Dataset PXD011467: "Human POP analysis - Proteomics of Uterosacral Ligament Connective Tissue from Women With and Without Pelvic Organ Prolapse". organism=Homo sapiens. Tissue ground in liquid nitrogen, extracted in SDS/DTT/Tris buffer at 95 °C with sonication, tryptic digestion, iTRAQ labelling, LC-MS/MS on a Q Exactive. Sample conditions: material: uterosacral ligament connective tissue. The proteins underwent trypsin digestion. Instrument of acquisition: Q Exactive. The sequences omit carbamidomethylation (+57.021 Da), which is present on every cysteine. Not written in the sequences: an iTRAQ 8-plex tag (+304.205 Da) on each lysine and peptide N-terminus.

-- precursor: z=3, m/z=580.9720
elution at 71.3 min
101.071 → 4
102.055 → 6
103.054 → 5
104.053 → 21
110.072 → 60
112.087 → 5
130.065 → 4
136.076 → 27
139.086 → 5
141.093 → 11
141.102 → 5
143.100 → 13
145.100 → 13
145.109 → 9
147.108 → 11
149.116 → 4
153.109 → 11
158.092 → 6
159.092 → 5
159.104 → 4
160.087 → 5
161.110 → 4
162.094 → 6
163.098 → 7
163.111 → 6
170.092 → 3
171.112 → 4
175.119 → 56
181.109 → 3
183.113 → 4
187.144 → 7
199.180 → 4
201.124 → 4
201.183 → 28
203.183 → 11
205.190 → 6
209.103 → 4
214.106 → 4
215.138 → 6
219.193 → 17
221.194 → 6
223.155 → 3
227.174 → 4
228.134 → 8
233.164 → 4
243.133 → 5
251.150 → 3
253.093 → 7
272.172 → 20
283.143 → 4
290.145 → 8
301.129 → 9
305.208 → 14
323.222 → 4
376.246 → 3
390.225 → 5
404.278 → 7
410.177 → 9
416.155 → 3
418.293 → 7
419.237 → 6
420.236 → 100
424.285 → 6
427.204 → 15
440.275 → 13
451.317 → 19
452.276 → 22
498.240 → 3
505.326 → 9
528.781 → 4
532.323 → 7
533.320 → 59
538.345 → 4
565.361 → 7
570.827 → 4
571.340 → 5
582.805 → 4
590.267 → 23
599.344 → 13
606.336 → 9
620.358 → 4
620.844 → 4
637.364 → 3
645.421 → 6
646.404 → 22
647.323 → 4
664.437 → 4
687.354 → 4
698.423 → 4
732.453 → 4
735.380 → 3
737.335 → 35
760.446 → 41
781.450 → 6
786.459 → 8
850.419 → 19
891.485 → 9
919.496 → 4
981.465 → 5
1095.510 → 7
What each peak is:
mz,ion
104.053,immonium M
110.072,immonium H
112.087,immonium R-NH3
136.076,immonium Y
158.092,y1-NH3
175.119,y1
199.180,II-CO internal
214.106,y3++
227.174,II internal
228.134,IN internal
253.093,HD internal
290.145,y2
301.129,YH internal
410.177,y3-NH3
416.155,YHD internal
420.236,b1
427.204,y3
505.326,a2
533.320,b2
590.267,y4
646.404,b3
732.453,a4
737.335,y5
760.446,b4
850.419,y6
891.485,b5
981.465,y7
1095.510,y8
Match: DIINMLFYHDR (prob. 99%)
Modifications: only the fixed ones | Molecular formula: C72[13C]7H121N20[15N]O21S | Share of listed intensity explained: 54% | Backbone bonds with an ion: 10 of 10 | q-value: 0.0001 | Organism: Homo sapiens | Observed mass: 1739.894 Da